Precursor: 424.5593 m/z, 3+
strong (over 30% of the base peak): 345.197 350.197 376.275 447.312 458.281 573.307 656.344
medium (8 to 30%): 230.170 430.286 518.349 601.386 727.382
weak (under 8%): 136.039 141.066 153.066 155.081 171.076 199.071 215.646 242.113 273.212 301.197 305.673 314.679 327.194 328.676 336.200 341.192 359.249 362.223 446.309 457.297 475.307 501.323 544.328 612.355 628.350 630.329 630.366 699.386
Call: (tmt)-DIDT(ph)AAK(tmt)
Conf.: 99%
Alternative assignments: none close
Mods: a TMT 6/10/11-plex tag on the N-terminus, phosphorylation on T4 and a TMT 6/10/11-plex tag on K7; Elemental formula: C46[13C]8H93N10[15N]2O20P; Intensity explained: 75%; Bonds covered: 6 of 6; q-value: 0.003
Ions assigned: 215.646 = y2-NH3++, 230.170 = whole tag, 301.197 = y4-H3PO4++, 345.197 = b1, 359.249 = y1-NH3, 376.275 = y1, 430.286 = a2, 447.312 = y2, 458.281 = b2, 501.323 = y3-NH3, 518.349 = y3, 573.307 = b3, 601.386 = y4-H3PO4, 656.344 = b4-H3PO4, 727.382 = b5-H3PO4

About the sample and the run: Species: Mus musculus. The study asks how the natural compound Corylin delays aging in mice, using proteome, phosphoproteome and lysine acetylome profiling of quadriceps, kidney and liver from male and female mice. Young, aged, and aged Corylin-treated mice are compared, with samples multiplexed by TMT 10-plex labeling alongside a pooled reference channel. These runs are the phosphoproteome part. Recorded for this sample: strain: C57BL/6J; material: quadriceps muscle; extract: TiO2 phosphopeptide enrichment (acetyl-lysine flow-through); sex: female; mixed groups: young, aged, aged + Corylin, pooled reference. For digestion, trypsin was used. What were the spectra measured on? Orbitrap Fusion Lumos.